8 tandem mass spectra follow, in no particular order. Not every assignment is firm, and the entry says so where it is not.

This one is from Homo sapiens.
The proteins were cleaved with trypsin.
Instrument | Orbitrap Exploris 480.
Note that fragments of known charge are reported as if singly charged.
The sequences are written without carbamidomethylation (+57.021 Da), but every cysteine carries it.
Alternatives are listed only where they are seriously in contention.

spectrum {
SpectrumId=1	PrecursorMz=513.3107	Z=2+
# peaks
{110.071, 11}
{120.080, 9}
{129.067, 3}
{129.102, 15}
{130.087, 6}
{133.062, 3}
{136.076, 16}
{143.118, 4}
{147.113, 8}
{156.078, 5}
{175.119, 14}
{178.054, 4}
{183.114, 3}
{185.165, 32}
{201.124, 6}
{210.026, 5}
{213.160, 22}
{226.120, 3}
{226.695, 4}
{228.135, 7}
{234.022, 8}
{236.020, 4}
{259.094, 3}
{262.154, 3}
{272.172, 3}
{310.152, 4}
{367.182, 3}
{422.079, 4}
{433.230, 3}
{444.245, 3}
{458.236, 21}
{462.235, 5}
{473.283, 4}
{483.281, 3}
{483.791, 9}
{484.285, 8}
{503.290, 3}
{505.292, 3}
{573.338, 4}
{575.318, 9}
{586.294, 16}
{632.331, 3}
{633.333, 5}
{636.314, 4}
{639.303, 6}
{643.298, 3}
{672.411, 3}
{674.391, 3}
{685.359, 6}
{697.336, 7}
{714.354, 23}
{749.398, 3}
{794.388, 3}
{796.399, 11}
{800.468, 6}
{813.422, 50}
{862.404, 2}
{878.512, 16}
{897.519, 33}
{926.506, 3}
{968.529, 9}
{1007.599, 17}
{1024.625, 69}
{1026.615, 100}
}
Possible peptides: unidentified

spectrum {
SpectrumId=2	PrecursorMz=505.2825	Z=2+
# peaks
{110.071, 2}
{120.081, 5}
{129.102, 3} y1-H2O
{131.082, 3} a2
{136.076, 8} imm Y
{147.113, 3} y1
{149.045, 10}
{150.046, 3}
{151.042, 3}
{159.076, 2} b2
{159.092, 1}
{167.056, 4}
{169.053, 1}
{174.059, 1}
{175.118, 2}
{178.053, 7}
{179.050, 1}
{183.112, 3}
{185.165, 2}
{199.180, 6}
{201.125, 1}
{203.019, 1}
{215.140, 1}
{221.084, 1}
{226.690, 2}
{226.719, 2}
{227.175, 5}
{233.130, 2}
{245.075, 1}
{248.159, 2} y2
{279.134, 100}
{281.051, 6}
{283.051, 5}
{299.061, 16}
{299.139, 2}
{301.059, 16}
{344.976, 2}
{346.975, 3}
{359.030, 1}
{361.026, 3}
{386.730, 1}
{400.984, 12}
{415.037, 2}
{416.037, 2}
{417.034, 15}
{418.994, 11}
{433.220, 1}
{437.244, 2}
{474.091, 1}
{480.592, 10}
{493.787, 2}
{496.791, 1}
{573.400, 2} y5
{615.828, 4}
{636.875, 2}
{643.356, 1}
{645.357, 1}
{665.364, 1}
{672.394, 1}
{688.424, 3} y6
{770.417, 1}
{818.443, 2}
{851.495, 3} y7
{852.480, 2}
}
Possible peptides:
1) GTYDILVTK - 70%
2) something unlisted - 30%

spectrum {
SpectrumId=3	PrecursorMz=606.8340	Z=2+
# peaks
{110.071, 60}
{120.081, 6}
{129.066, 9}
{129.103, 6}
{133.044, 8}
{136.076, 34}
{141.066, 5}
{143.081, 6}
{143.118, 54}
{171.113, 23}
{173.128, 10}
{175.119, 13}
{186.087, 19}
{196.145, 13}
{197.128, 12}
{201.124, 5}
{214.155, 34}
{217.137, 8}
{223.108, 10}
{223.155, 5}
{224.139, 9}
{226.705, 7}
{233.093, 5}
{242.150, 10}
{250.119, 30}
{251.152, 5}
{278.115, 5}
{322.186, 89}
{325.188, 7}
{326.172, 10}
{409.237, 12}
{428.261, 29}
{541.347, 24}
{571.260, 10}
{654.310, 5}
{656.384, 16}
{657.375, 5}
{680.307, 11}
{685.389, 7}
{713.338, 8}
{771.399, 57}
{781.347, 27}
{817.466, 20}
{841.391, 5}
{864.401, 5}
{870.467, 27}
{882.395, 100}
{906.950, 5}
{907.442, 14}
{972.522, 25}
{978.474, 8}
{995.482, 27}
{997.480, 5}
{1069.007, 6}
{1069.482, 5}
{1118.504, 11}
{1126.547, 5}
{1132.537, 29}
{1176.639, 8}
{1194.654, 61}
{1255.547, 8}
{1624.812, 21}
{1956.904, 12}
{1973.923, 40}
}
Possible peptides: unassigned

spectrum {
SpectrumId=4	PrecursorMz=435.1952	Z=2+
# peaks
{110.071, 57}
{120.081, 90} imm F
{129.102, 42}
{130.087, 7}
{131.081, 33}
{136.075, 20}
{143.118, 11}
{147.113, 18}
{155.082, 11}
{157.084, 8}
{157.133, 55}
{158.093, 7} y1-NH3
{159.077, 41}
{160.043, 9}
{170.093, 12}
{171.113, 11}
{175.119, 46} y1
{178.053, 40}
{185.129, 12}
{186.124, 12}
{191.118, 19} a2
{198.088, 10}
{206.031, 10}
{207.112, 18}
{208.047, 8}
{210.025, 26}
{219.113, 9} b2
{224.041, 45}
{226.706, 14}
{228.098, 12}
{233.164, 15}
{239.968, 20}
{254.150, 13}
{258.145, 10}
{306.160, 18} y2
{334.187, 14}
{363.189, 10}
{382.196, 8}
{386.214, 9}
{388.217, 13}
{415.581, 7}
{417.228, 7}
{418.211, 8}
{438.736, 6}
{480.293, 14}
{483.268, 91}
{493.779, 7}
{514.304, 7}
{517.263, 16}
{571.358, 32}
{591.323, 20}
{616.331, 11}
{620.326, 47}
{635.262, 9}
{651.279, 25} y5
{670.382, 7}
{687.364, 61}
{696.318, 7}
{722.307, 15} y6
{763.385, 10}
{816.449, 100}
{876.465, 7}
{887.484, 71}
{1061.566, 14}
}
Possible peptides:
1) FAETDMR - 55%
2) something unlisted - 45%

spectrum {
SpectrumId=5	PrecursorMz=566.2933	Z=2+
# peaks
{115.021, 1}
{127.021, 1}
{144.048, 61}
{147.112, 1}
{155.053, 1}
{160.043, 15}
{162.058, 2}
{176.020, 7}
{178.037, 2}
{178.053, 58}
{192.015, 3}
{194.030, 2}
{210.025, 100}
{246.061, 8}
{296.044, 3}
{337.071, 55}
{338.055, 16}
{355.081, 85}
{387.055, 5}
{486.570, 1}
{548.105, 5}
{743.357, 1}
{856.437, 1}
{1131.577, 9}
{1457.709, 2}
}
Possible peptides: no reliable match

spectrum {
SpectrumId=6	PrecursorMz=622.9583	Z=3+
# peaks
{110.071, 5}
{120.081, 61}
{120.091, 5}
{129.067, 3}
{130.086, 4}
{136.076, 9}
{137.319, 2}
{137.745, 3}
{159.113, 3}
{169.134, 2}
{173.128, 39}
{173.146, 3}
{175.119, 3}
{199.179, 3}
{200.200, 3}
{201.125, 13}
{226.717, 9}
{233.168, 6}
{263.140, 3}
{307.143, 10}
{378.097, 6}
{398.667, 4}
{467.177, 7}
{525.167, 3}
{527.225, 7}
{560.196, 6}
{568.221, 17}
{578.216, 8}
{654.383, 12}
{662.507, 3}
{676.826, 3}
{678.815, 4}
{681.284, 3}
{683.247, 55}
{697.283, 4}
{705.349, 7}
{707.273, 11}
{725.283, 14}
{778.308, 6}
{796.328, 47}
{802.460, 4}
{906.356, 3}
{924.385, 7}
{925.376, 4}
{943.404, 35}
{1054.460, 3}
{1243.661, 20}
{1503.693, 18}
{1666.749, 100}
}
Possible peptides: unidentified

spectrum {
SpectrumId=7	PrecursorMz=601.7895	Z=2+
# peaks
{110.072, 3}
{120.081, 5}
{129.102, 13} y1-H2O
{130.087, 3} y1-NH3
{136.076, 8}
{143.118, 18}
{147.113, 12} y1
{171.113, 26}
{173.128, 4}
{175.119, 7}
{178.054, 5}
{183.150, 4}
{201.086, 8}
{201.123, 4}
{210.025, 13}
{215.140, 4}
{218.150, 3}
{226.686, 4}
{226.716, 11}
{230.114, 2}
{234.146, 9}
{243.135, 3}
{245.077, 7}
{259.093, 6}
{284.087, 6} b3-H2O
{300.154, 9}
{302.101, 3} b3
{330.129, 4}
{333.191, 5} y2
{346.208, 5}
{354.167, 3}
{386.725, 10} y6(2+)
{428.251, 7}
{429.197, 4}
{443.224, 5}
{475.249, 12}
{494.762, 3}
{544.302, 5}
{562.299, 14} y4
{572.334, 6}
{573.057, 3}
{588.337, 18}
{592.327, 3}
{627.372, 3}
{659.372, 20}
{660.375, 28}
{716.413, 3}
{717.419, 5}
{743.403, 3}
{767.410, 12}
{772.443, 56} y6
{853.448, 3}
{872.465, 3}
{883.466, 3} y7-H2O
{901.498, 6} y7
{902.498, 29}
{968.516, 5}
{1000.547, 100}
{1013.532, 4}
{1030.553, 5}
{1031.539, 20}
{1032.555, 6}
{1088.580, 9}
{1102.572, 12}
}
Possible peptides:
1) EGDEPITQWK - 80%
2) something unlisted - 20%

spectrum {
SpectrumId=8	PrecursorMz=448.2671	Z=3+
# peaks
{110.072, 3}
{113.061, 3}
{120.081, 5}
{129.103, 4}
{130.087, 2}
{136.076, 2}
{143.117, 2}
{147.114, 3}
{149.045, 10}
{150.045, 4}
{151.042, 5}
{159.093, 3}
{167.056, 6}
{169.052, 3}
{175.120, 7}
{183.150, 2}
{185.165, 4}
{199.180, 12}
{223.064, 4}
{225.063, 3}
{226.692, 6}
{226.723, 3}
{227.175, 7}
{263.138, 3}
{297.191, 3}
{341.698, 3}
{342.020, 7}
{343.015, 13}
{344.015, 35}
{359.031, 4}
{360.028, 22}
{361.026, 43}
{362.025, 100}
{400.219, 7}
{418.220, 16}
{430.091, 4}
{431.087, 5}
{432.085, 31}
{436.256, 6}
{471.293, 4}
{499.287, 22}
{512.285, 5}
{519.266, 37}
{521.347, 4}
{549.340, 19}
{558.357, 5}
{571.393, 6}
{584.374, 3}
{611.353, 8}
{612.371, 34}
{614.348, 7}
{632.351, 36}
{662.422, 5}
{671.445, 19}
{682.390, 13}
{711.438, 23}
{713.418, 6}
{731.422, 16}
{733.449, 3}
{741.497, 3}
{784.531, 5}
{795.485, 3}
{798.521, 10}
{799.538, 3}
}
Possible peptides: unidentified